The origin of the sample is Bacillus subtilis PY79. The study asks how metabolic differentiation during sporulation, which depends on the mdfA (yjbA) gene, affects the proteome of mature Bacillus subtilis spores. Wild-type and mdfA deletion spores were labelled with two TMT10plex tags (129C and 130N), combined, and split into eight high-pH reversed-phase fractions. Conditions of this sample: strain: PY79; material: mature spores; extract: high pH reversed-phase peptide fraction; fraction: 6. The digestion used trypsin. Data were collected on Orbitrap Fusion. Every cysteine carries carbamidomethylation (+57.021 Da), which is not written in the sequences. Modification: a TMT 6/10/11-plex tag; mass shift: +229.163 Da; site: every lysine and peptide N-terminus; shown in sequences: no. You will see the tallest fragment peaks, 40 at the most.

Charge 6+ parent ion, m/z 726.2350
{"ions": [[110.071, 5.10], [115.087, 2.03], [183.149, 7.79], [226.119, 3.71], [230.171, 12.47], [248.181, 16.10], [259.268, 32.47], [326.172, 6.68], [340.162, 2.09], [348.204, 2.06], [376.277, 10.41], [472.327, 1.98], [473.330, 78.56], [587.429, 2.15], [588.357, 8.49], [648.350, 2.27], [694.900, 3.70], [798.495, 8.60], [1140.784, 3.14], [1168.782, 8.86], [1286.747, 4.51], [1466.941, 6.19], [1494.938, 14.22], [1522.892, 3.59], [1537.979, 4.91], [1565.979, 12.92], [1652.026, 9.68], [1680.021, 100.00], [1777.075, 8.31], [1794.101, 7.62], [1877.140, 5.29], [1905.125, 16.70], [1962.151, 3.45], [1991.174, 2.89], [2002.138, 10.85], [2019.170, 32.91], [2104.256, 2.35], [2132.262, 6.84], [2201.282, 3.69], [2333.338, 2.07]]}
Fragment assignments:
376.277 y_1+ +K
473.330 y_2+ +P
588.357 y_3+ +D
798.495 y_5+ +PL
587.429 b_1+ +K
1168.782 b_4+ +HSK
1494.938 b_7+ +PTQ
1565.979 b_8+ +A
1680.021 b_9+ +N
1777.075 b_10+ +P
1905.125 b_11+ +Q
1962.151 b_12+ +G
2019.170 b_13+ +G
2132.262 b_14+ +I
2333.338 b_16+ +SN
2002.138 b_13-NH3+
2201.282 b_15-H2O+
1140.784 a_4+
1466.941 a_7+
1537.979 a_8+
1652.026 a_9+
1877.140 a_11+
1991.174 a_13+
2104.256 a_14+
226.119 internal PQ
326.172 internal PLD
340.162 internal NPQ
348.204 internal PIH
648.350 internal PIHVSN
110.071 imm H
230.171 whole tag
Candidate: KHSKPTQANPQGGISNQEAPIHVSNVM(+15.99)PLDPK
Probability correct: 0.90
Chemical formula: C179[13C]16H319N49[15N]4O56S; Calculated monoisotopic mass: 4351.3882 Da; Matched intensity: 83%; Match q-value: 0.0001; Source protein: Large ribosomal subunit protein uL24 (rplX, P0CI78); Taxon: Bacillus subtilis